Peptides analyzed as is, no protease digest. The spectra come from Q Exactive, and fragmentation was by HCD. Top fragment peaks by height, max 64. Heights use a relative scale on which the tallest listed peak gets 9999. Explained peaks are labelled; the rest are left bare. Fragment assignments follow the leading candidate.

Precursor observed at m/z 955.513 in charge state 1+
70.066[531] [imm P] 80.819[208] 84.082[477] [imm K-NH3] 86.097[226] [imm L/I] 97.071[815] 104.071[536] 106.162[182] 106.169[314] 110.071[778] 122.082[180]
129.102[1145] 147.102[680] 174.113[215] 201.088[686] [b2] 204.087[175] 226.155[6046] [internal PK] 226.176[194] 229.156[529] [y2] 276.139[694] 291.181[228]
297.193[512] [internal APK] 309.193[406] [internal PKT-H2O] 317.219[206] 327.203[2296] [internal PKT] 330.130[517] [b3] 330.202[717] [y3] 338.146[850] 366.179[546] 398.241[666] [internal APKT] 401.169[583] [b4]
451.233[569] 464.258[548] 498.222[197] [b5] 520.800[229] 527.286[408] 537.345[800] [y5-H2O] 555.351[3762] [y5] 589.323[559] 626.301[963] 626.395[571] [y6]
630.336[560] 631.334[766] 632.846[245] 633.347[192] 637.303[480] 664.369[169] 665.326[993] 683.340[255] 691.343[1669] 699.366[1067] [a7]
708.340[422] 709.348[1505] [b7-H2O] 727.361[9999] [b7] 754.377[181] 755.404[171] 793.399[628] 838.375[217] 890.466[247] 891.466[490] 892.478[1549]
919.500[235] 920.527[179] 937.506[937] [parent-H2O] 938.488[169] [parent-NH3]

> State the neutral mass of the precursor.
Computed: 954.506 Da. Method: (m/z − 1.00728) × 1.

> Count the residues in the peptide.
It has 9 residues.

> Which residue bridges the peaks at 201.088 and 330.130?
Gap of 129.042 observed, consistent with residue mass 129.043 for glutamate (E).

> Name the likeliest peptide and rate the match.
AEEAPKTPL - 99%

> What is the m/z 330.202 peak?
At m/z 330.202: y3, corresponding to the last 3 residues (TPL), charge 1+.